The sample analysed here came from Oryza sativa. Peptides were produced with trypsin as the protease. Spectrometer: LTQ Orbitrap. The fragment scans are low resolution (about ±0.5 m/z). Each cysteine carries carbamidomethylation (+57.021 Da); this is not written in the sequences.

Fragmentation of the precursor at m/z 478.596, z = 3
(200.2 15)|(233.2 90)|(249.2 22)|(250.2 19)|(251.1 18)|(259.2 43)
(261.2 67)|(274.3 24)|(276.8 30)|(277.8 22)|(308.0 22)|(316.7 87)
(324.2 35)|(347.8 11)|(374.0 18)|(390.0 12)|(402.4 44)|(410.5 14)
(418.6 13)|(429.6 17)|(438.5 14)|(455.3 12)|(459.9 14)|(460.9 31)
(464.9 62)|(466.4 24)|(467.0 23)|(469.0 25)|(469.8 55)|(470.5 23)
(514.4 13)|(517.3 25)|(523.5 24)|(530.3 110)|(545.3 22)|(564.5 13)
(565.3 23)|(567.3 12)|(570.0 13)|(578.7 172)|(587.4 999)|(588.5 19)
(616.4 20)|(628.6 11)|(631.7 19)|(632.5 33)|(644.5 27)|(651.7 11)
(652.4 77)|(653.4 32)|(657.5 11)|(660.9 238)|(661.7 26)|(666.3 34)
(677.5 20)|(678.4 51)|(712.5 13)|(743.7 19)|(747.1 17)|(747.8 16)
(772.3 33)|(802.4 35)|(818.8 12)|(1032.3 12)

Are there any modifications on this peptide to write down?
The answer is no.

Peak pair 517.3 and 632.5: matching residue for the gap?
Gap: 115.2 | Match: aspartate (D) | Residue mass: 115.0

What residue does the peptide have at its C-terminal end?
K, that is, lysine.

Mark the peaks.
- 517.3: y4
- 259.2: y4 2+
- 632.5: y5
- 316.7: y5 2+
- 530.3: y9 2+
- 587.4: y10 2+
- 660.9: y11 2+
- 261.2: b2
- 802.4: b7
- 644.5: b11 2+
- 233.2: a2
- 578.7: y10-H2O 2+ or y10-NH3 2+

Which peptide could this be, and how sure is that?
LFNLAKDDDVRK, secure, 99%